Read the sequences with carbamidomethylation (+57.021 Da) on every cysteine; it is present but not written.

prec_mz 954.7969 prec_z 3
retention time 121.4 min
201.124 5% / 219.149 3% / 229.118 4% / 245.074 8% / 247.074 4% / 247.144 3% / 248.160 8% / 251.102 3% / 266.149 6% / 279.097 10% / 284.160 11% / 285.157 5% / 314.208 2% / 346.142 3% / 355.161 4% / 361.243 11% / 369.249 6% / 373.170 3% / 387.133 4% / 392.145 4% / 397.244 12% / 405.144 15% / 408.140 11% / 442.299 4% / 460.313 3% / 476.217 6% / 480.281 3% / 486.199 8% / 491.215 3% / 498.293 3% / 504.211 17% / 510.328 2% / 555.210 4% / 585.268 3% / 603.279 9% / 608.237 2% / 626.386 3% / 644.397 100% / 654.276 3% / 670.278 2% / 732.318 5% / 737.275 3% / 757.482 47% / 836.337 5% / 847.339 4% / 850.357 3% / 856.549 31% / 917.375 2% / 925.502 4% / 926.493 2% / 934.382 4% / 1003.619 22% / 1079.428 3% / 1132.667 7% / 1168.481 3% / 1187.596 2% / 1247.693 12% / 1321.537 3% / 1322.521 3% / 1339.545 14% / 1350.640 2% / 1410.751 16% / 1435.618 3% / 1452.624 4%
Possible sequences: {"SAMDVVEDSYANGIYDEFVIPSVITK": "almost certain"}
Modified residues: none | Molecular formula: C128H196N28O44S | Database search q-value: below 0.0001 | Protein match: 2,3-bisphosphoglycerate-independent phosphoglycerate mutase (gpmI, A0ABN3ZDW6) | Taxon: Bacillus atrophaeus | Order taken from the database: S1-D4, D8-S9, Y10-A11, N12-G13, P21-S22, T25-K26
What each peak is:
internal-VE-CO	201.124
internal-FV-CO	219.149
internal-VE	229.118
internal-ED	245.074
internal-MD	247.074
internal-FV	247.144
y2	248.160
internal-SY	251.102
internal-PSV-H2O	266.149
internal-YD	279.097
internal-PSV	284.160
internal-NGI	285.157
internal-VIT	314.208
internal-MDV	346.142
y3	361.243
b4-H2O	387.133
internal-DEF	392.145
internal-VIPS	397.244
b4	405.144
internal-YDE	408.140
y4-H2O	442.299
y4	460.313
a5	476.217
b5-H2O	486.199
internal-DEFV	491.215
internal-PSVIT	498.293
b5	504.211
internal-YDEF	555.210
b6-H2O	585.268
b6	603.279
y6-H2O	626.386
y6	644.397
b7	732.318
y7	757.482
y8	856.549
b9	934.382
y9	1003.619
b10-H2O	1079.428
y10	1132.667
b11	1168.481
y11	1247.693
b13-H2O	1321.537
b13-NH3	1322.521
b13	1339.545
y12	1410.751
b14	1452.624

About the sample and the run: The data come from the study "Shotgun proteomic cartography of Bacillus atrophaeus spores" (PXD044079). The sample under study is from Bacillus atrophaeus ATCC 9372. Experimental condition: strain: ATCC 9372; material: spores; extract: SDS-PAGE single band, trypsin digest. Proteins were cut into peptides with trypsin. Instrument | Q Exactive HF.